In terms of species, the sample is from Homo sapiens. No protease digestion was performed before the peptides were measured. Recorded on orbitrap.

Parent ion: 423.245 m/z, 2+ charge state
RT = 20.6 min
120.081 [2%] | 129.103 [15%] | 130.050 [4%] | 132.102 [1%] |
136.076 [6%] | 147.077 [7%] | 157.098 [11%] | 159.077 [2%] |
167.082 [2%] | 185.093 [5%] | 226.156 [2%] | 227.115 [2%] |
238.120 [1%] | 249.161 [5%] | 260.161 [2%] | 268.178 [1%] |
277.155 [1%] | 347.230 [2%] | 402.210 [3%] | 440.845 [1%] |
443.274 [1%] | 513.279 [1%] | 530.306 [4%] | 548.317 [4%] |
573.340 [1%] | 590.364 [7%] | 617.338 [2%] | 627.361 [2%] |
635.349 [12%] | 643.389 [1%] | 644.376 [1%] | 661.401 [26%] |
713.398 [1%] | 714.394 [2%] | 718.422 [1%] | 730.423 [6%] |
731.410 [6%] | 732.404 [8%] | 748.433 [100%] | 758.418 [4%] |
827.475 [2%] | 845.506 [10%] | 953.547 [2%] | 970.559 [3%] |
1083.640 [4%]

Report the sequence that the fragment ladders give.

The precursor at m/z 423.245, charge 2+, has a neutral mass of 844.475 Da.

We read the y series from the C-terminus, starting from water plus a proton (19.018):
y1 132.102: +113.084 = L/I
y3 347.230: +215.128 = possibly K + S
y5 590.364: +243.134 = possibly D + K, or R + S
y6 661.401: +71.037 = A
y7 748.433: +87.032 = S
From the last y ion to the intact peptide (MH+): 97.05 = P

The b series is read from the N-terminus and starts from a proton (1.007):
b2 185.093: +184.086 = possibly P + S
b? 627.361: +442.268 = a gap (residues unknown)
b? 714.394: +87.033 = S
Whole peptide (MH+, less water) minus the last b ion: 113.08 = L/I

Between the cleavages of b 627.361 and y 347.230, by the precursor mass: 128.10 = K

These singly charged ions give only part of the sequence: PSA<gap 243.134>KSL. L stands for leucine or isoleucine, which have the same mass.

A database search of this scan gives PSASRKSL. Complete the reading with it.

SR weighs 243.133, for the gap of 243.134.
Total: 844.477 Da calculated, 844.475 Da from the precursor.

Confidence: 99%
Fragment assignments:
y1+ 132.102
y3+ 347.230
y5+ 590.364
y6+ 661.401
y7+ 748.433
b2+ 185.093
b6+ 627.361
b7+ 714.394
y5-NH3+ 573.340
y6-H2O+ 643.389
y6-NH3+ 644.376
y7-H2O+ 730.423
y7-NH3+ 731.410
b2-H2O+ 167.082
b3-H2O+ 238.120
a2+ 157.098
int(SA) 159.077
int(SASR) 402.210
int(ASRK) 443.274